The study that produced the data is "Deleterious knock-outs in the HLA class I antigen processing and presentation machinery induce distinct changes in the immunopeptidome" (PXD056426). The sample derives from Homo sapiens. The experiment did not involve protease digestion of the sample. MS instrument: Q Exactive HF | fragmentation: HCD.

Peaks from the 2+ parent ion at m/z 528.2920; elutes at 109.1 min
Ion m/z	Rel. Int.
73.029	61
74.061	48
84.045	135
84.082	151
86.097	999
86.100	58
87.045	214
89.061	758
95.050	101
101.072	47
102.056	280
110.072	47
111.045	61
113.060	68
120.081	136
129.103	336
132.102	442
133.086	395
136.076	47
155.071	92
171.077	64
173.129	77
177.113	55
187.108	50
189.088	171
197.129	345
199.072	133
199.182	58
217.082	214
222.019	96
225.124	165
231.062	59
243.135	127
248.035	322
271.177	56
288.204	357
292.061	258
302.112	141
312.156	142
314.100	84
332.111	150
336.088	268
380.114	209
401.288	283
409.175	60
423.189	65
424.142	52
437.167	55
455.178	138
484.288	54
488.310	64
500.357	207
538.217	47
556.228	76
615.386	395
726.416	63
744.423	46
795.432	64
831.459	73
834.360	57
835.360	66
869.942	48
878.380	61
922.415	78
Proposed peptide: [Gln->pyro-Glu]-QISEDVIRL
Assignment confidence: 75%
Not ruled out: [Gln->pyro-Glu]-QLSEDVIRL (20%)
Neutral mass: 1054.569 Da
Fragment matches, taking the likeliest candidate: 84.045: a1, 86.097: imm. L/I, 101.072: imm. Q, 102.056: imm. E, 132.102: y1, 197.129: a2, 225.124: b2, 271.177: y2-NH3, 288.204: y2, 312.156: b3, 314.100: int. SED-H2O, 332.111: int. SED, 401.288: y3, 423.189: b4-H2O, 484.288: int. DVIR, 500.357: y4, 538.217: b5-H2O, 556.228: b5, 615.386: y5, 726.416: y6-H2O, 744.423: y6, 831.459: y7